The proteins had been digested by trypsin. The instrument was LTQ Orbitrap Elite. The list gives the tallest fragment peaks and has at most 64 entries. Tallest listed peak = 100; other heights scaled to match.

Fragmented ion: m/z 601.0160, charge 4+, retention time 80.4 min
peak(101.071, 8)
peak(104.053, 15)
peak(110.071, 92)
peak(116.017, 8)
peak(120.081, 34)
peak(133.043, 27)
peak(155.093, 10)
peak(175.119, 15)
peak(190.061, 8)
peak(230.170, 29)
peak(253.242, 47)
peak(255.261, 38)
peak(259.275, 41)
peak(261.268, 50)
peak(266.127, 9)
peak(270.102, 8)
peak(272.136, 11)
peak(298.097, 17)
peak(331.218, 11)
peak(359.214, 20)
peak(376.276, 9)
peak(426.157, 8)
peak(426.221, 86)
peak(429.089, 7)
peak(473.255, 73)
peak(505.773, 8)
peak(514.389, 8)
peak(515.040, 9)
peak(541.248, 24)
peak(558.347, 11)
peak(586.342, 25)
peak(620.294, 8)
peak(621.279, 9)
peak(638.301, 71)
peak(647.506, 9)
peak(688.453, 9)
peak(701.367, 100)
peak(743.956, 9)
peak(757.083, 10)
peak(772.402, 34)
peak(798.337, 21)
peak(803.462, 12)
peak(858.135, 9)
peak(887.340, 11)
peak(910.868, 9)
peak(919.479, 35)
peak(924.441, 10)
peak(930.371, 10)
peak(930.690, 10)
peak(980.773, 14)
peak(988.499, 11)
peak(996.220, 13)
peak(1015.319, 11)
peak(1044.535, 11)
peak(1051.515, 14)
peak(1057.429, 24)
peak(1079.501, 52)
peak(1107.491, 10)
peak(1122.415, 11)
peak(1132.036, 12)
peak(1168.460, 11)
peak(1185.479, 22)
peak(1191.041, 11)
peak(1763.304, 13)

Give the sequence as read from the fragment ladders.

In neutral form, the 4+ precursor at m/z 601.0160 has a mass of 2400.035 Da.

y ions: C-terminus first, starting mass water plus a proton (19.018):
y1 175.119: +156.101 = R
y3 426.221: +251.102 = perhaps H + N (order unknown)
y4 541.248: +115.027 = D
y5 638.301: +97.053 = P
y6 798.337: +160.036 = C(+57.02)
y8 1057.429: +259.092 = perhaps C(+57.02) + V, or M + Q (order unknown)
y9 1185.479: +128.050 = Q
Interval from the last y ion to the full peptide (MH+): 1215.56 = a gap, left open

b series, read from the N-terminus, starting from a proton (1.007):
b1 359.214: +358.207 = E with the terminal +229.16
b2 473.255: +114.041 = N
b3 586.342: +113.087 = L/I
b4 701.367: +115.025 = D
b5 772.402: +71.035 = A
b6 919.479: +147.077 = F
b7 1079.501: +160.022 = C(+57.02)

Between the cleavages of b 1079.501 and y 1185.479, by the precursor mass: 137.07 = H

These singly charged ions give only part of the sequence: (tmt)-ENLDAFC(cam)HQ{259.092}C(cam)PD{251.102}R. L = Leu or Ile.

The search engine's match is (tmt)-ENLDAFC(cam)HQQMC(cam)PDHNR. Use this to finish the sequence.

259.092: QM, 259.099 by calculation
251.102: HN, 251.102 by calculation
Total: 2400.036 Da calculated, 2400.035 Da from the precursor.

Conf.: very strong
Assigned peaks: 175.119: y1+, 426.221: y3+, 541.248: y4+, 638.301: y5+, 798.337: y6+, 1057.429: y8+, 1185.479: y9+, 359.214: b1+, 473.255: b2+, 586.342: b3+, 701.367: b4+, 772.402: b5+, 919.479: b6+, 1079.501: b7+, 272.136: y2-NH3+, 620.294: y5-H2O+, 621.279: y5-NH3+, 1168.460: y9-NH3+, 331.218: a1+, 558.347: a3+, 1051.515: a7+, 266.127: HQ internal, 270.102: C(cam)H-CO internal, 298.097: C(cam)H internal, 426.157: C(cam)HQ internal, 101.071: Imm-Q, 104.053: Imm-M, 110.071: Imm-H, 120.081: Imm-F, 133.043: Imm-C(cam), 230.170: tag ion